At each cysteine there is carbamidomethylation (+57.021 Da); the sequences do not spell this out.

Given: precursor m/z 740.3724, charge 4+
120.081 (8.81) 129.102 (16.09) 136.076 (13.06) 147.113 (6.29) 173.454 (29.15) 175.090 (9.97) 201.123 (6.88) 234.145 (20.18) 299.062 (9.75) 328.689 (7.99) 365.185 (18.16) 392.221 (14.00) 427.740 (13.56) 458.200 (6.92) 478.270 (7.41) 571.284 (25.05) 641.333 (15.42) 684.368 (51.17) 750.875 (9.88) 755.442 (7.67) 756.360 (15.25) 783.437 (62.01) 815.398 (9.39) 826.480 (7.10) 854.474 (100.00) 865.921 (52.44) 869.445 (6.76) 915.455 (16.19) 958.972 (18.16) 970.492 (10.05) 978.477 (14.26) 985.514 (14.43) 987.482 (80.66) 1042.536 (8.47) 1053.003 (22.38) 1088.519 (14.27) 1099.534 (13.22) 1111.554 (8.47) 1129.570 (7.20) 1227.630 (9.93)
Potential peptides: {"DADRIIVAMGSVTECLKETIDYLMSK": "99%"}
Mods: only the fixed ones; Elemental formula: C126H212N32O43S3; Mass error: +1.9 ppm; Explained intensity: 92%; Backbone bonds with an ion: 21 of 25; From protein: Pyruvate-ferredoxin/flavodoxin oxidoreductase (por, A0AA86AQI5); Residues: 268-293; Protein's organism: Sulfurospirillum multivorans; Measured neutral mass: 2957.460 Da; Order not shown by the fragments: D1-R4, C15-L16
Labelled peaks:
* 147.113 = y1 +K
* 234.145 = y2 +S
* 365.185 = y3 +M
* 478.270 = y4 +L
* 641.333 = y5 +Y
* 756.360 = y6 +D
* 869.445 = y7 +I
* 970.492 = y8 +T
* 1099.534 = y9 +E
* 1227.630 = y10 +K
* 750.875 = y12^2 +CL
* 815.398 = y13^2 +E
* 865.921 = y14^2 +T
* 915.455 = y15^2 +V
* 958.972 = y16^2 +S
* 987.482 = y17^2 +G
* 1053.003 = y18^2 +M
* 1088.519 = y19^2 +A
* 458.200 = b4
* 571.284 = b5 +I
* 684.368 = b6 +I
* 783.437 = b7 +V
* 392.221 = b7^2
* 854.474 = b8 +A
* 427.740 = b8^2
* 985.514 = b9 +M
* 1042.536 = b10 +G
* 1129.570 = b11 +S
* 129.102 = y1-H2O
* 978.477 = y17-H2O^2
* 1111.554 = b11-H2O
* 755.442 = a7
* 826.480 = a8
* 201.123 = int VT
* 136.076 = immonium Y

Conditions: Organisms in this study: Sulfurospirillum multivorans and Sulfurospirillum cavolei NBRC 109482. Conditions of this sample: material: cells; extract: crude extract, short SDS gel cleanup. The protein sample was treated with trypsin for digestion. Spectra from Orbitrap Fusion, fragmentation method HCD.